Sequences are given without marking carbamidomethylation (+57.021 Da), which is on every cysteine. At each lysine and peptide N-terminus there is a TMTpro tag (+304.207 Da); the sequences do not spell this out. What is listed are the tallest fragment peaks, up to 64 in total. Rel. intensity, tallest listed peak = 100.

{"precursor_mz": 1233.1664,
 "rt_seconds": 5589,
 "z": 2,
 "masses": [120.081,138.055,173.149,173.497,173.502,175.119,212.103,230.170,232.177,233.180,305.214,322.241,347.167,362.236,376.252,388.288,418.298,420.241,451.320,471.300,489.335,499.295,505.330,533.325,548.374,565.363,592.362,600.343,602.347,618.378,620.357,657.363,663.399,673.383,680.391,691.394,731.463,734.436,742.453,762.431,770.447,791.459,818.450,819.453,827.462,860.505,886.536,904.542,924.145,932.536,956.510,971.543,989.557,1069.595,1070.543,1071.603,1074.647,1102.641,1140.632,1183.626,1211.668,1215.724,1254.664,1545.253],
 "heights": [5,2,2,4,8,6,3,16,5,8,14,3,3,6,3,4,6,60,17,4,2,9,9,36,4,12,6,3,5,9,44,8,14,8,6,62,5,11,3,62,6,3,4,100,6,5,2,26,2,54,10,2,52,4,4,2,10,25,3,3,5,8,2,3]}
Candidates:
1. GHTGIGELAAALNEFDNK | 90%
Mods: only the fixed ones
Formula: C96[13C]14H175N25[15N]4O34
Monoisotopic mass: 2464.3207 Da
Share of listed intensity explained: 15%
Neutral mass: 2464.318 Da
Order not shown by the fragments: N13-F15
Ions assigned:
120.081  imm(F)
305.214  tag ion
362.236  b1
451.320  y1
471.300  a2
499.295  b2
565.363  y2
600.343  b3
657.363  b4
680.391  y3
742.453  a5
770.447  b5
827.462  b6
956.510  b7
1069.595  b8
1070.543  y6
1140.632  b9
1183.626  y7
1211.668  b10
1254.664  y8

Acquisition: The sample derives from Rattus norvegicus. Conditions of this sample: material: whole brain. The protease here was trypsin. The mass spectrometer used was Orbitrap Fusion, with HCD as the fragmentation method.